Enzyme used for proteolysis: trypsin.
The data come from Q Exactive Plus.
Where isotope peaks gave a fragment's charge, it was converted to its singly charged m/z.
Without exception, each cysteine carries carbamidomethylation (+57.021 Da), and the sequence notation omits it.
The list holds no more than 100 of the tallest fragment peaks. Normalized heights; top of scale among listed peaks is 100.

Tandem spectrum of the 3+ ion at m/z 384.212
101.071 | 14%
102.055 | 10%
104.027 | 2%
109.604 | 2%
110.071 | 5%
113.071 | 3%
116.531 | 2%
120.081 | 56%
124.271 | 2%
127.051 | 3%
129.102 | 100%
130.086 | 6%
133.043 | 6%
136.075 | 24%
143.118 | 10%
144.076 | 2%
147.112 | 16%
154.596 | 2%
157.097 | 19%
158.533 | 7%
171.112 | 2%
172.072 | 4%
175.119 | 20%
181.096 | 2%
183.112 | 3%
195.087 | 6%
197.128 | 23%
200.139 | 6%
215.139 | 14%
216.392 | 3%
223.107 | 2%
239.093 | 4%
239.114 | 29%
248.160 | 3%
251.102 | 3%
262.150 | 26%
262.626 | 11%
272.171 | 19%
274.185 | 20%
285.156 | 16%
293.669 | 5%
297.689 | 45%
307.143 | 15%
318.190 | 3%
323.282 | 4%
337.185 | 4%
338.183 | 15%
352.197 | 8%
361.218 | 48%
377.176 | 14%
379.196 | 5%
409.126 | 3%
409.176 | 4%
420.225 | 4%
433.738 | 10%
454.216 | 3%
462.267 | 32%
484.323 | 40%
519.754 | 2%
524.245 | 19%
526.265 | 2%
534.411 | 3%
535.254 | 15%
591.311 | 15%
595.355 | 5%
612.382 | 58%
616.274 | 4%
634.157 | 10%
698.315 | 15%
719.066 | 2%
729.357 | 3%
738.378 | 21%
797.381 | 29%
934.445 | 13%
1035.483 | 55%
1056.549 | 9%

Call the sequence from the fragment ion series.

In neutral form, the 3+ precursor at m/z 384.212 has a mass of 1149.614 Da.

y ladder (C-terminus first), start = water + proton (19.018):
y1 175.119: +156.101 = R
y2 274.185: +99.066 = V
y3 361.218: +87.033 = S
y4 462.267: +101.049 = T
y5 591.311: +129.044 = E
y6 738.378: +147.067 = F
What is left from the last y ion to MH+: 412.24 = an open gap

Stepping through the b ions from the N-terminus, beginning from a proton (1.007):
b2 172.072: +171.065 = possibly G + N
b3 285.156: +113.084 = L/I

Joining the ladders at b 285.156 and y 738.378: 128.09 = K

That gives [171.065]LKFETSVR; these steps do not settle the rest. L stands for leucine or isoleucine, which have the same mass.

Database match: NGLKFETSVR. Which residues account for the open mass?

- NG: calculated 171.064, observed 171.065
Calculated mass 1149.614 Da; observed 1149.614 Da.

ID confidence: very strong, 99%
Annotated peaks: 175.12: y(1) | 274.19: y(2) | 361.22: y(3) | 462.27: y(4) | 591.31: y(5) | 738.38: y(6) | 433.74: y(7)^2 | 172.07: b(2) | 285.16: b(3) | 144.08: a(2) | 102.06: imm. E | 120.08: imm. F